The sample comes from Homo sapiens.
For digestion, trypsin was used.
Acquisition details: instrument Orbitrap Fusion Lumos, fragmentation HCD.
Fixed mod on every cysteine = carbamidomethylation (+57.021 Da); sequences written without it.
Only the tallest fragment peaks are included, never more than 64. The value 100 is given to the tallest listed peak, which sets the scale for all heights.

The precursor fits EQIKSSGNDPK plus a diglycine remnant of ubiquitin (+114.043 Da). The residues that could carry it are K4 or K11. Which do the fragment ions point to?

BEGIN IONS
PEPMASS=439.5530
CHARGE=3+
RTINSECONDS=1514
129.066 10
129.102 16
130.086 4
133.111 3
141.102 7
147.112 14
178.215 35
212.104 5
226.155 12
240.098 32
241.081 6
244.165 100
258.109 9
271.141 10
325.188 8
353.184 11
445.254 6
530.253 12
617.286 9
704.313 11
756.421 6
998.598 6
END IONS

Judged by y1+ at 147.112, y2+ at 244.165 and y5+ at 530.253, the fit is to K4 and not to K11. site: K4 | peptide: EQIK[+114.0429]SSGNDPK.

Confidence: high, 99%
Marked peaks: 244.165 (y2+) | 240.098 (b2-H2O+) | 129.102 (y1-H2O+) | 147.112 (y1+) | 226.155 (y2-H2O+) | 530.253 (y5+) | 704.313 (y7+) | 353.184 (b3-H2O+) | 258.109 (b2+) | 617.286 (y6+) | 241.081 (b2-NH3+) | 130.086 (y1-NH3+)